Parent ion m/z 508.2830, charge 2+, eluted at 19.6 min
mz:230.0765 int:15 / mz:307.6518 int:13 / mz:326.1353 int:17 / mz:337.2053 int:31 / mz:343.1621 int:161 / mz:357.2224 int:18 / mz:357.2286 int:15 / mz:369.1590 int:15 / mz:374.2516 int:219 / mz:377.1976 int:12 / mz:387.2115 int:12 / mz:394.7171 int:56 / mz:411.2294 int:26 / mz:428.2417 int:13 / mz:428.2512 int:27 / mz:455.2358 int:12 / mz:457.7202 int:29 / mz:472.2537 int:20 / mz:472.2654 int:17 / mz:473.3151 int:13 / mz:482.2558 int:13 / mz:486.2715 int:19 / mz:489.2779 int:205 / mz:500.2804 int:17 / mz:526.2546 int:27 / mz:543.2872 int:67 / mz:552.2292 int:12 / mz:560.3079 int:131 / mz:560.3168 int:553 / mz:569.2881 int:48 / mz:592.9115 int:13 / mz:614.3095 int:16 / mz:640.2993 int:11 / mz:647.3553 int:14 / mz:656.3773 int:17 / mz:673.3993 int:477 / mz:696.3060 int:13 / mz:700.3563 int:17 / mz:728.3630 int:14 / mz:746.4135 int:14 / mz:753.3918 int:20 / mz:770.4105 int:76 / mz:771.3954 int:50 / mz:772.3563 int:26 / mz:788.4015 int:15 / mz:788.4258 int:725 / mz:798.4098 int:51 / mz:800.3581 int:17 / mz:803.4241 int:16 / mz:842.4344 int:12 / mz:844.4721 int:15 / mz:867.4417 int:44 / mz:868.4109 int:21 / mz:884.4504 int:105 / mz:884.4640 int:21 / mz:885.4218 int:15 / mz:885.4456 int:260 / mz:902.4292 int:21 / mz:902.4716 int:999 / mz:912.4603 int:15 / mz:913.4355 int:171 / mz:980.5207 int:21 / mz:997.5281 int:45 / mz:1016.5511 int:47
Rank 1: INDLADKAR
Confidence in the match: high
PTMs: none | Elemental formula: C42H74N14O15 | Theoretical neutral mass: 1014.5458 Da | Cleavages seen: 7 of 8 | Protein: Uncharacterized protein (D1631_10215, A0A3M7TH35) | Protein positions: 31-39 | Neutral mass: 1014.551 Da | Order taken from the database: A8-R9
Peak labels:
374.25: y3
489.28: y4
560.32: y5
673.40: y6
337.21: y6^2
788.43: y7
394.72: y7^2
902.47: y8
343.16: b3
770.41: b7
357.22: y3-NH3
472.25: y4-NH3
543.29: y5-NH3
656.38: y6-NH3
771.40: y7-NH3
884.46: y8-H2O
885.45: y8-NH3
326.14: b3-NH3
377.20: b7-NH3^2
230.08: internal ND
428.25: internal LADK

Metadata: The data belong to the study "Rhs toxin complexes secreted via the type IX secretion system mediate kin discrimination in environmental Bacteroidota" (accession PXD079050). The biological source of the sample is Chryseobacterium nematophagum. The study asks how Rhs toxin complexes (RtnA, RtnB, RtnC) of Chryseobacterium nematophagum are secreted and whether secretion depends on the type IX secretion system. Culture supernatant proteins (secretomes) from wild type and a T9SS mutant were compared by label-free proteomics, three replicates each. Conditions of this sample: material: culture supernatant (secreted proteins); time: overnight culture; extract: TCA precipitation. Digested with trypsin. Mass spectrometer: timsTOF HT.